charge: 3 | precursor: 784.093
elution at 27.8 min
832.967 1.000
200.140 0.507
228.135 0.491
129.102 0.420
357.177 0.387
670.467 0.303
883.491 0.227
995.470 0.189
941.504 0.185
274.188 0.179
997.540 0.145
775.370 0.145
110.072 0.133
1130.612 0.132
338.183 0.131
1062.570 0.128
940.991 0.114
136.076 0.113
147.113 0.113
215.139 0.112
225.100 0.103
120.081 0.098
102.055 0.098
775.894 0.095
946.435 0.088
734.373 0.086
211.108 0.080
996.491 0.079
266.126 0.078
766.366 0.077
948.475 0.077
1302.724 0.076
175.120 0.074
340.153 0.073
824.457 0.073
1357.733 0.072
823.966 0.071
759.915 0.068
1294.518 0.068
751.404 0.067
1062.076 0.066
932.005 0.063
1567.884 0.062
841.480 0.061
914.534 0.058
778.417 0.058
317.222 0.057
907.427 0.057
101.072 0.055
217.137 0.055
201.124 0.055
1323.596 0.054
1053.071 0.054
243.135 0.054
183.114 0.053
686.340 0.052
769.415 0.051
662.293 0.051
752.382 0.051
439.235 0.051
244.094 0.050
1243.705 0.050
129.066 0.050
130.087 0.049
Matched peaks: 102.055 -> immonium E | 129.102 -> y1-H2O+ | 130.087 -> y1-NH3+ | 147.113 -> y1+ | 200.140 -> a2+ | 211.108 -> b2-NH3+ | 215.139 -> IT internal | 228.135 -> b2+ | 243.135 -> LE internal | 317.222 -> y3+ | 340.153 -> b3-NH3+ | 357.177 -> b3+ | 670.467 -> y6+ | 686.340 -> b6+ | 766.366 -> b7-NH3+ | 778.417 -> p-NH3+++ | 823.966 -> y15-H2O++ | 824.457 -> y15-NH3++ | 832.967 -> y15++ | 883.491 -> y16++ | 914.534 -> y8+ | 932.005 -> y17-H2O++ | 940.991 -> y17++ | 997.540 -> y18++ | 1053.071 -> y19-H2O++ | 1062.076 -> y19++ | 1062.570 -> y19++ M+1 | 1130.612 -> y10+ | 1243.705 -> y11+ | 1357.733 -> y12+ | 1567.884 -> y14+
Proposed peptide: NLEIDTPPLNITDEDPKKGLK (very high)
Elemental formula: C103H172N26O36
Calculated mass: 2349.2428 Da
Share of listed intensity explained: 65%
Bonds covered: 13 of 20
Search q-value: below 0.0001
Protein match: Conserved hypothetical archaeal protein (MMP0312, Q6M0F9)
Protein positions: 38-58
Protein's organism: Methanococcus maripaludis
Neutral mass: 2349.257 Da

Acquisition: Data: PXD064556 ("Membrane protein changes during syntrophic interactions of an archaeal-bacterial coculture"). The study covers Nitratidesulfovibrio vulgaris str. Hildenborough and Methanococcus maripaludis S2. Sample details: treatment: monoculture; material: whole cells; medium: CCMA medium, anaerobic, 37 °C; time: stationary phase. Enzymatic digestion was performed using trypsin. Spectra from Orbitrap Exploris 480, fragmentation method HCD.